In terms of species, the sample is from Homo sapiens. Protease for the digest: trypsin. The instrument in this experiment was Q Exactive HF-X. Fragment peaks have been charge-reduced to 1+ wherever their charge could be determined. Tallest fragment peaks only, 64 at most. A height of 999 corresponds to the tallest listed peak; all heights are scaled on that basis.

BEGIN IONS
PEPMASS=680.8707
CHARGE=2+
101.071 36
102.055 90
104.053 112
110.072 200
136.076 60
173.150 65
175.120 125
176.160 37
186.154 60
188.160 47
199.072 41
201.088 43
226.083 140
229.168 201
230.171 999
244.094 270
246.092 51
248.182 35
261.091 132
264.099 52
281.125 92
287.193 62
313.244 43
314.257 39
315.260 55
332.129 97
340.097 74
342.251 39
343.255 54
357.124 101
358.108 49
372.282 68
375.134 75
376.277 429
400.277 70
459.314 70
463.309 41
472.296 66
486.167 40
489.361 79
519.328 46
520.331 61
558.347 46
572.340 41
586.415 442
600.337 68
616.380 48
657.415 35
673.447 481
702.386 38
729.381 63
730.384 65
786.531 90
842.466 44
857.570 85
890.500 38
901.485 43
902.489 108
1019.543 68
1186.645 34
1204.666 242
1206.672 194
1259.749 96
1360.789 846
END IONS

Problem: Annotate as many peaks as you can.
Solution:
mz,ion
102.055,a1+
104.053,Imm-M
226.083,b2-H2O+
230.171,whole tag
244.094,b2+
332.129,internal MEA
357.124,b3-H2O+
358.108,b3-NH3+
375.134,b3+
376.277,y1+
486.167,b4-H2O+
489.361,y2+
586.415,y3+
673.447,y4+
786.531,y5+
857.570,y6+

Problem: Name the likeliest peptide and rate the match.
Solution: ENMEAISPLK(tmt)
ID confidence: confident

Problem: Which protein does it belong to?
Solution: Actin-like protein 6A (ACTL6A, O96019), residues 80 to 89.

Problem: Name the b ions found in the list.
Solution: b2 and b3.

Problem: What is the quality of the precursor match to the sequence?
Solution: The theoretical value, m/z 680.8708, yields a relative error of -0.2 ppm.